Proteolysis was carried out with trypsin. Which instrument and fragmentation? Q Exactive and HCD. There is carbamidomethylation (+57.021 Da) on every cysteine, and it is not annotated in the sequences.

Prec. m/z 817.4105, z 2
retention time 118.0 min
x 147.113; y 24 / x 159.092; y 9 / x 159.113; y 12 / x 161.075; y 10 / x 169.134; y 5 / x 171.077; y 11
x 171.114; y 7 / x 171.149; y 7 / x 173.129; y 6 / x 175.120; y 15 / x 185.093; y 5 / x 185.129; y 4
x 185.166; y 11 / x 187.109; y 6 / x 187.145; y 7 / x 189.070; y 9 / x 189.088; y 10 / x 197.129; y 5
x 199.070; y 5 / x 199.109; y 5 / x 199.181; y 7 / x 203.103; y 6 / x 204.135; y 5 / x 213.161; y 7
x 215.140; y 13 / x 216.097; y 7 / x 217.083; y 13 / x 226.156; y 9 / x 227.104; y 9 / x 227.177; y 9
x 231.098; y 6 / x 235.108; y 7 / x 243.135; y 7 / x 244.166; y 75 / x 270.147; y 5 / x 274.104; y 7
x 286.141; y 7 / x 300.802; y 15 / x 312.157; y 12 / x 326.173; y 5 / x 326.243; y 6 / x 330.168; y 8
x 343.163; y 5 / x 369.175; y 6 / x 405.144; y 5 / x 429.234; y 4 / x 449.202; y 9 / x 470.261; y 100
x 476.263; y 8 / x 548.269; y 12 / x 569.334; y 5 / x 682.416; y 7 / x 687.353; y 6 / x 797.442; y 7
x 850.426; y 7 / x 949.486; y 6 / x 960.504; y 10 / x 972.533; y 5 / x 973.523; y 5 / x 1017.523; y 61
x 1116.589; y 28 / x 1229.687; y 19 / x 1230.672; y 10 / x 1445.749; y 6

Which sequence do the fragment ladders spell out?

Precursor m/z 817.4105 at 2+ works out to 1632.806 Da neutral mass.

Starting from water plus a proton (19.018), the y series reads from the C-terminus:
y1 147.113: +128.095 = K
y2 244.166: +97.053 = P
y4 470.261: +226.095 = a gap (could be E + P, in either order)
y5 569.334: +99.073 = V
y6 682.416: +113.082 = L/I
y7 797.442: +115.026 = D
y8 960.504: +163.062 = Y
y9 1017.523: +57.019 = G
y10 1116.589: +99.066 = V
y11 1229.687: +113.098 = L/I
y13 1445.749: +216.062 = a gap (could be D + T, or E + S, in either order)
Step from the last y ion to MH+: 188.06 = a gap (could be G + M, or S + T, in either order)

b series, N-terminal residue first, counted from a proton (1.007):
b2 189.070: +188.063 = a gap (could be G + M, or S + T, in either order)
b4 405.144: +216.074 = a gap (could be D + T, or E + S, in either order)

What the steps support is [gap 188.063][gap 216.074]LVGYDLV[gap 226.095]PK; they leave the rest open. Leu and Ile weigh the same, so both are written L.

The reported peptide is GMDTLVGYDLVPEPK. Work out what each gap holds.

GM weighs 188.062, for the gap of 188.063.
DT weighs 216.075, for the gap of 216.074.
PE weighs 226.095, for the gap of 226.095.
Its calculated mass is 1632.807 Da, and the precursor gives 1632.806.

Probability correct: 99%
Peak identities: 147.113 [y_1], 161.075 [a_2], 169.134 [internal VP-CO], 185.166 [internal LV-CO], 187.145 [internal TL-CO], 189.070 [b_2], 189.088 [internal DT-CO], 197.129 [internal VP], 199.070 [internal DT-H2O], 199.109 [internal PE-CO], 213.161 [internal LV], 215.140 [internal TL], 217.083 [internal DT], 226.156 [y_2-H2O], 227.104 [internal PE], 244.166 [y_2], 312.157 [internal DTL-H2O], 326.173 [internal VPE], 330.168 [internal DTL], 405.144 [b_4], 429.234 [internal DTLV], 449.202 [internal GYDL], 470.261 [y_4], 569.334 [y_5], 682.416 [y_6], 797.442 [y_7], 960.504 [y_8], 1017.523 [y_9], 1116.589 [y_10], 1229.687 [y_11], 1445.749 [y_13]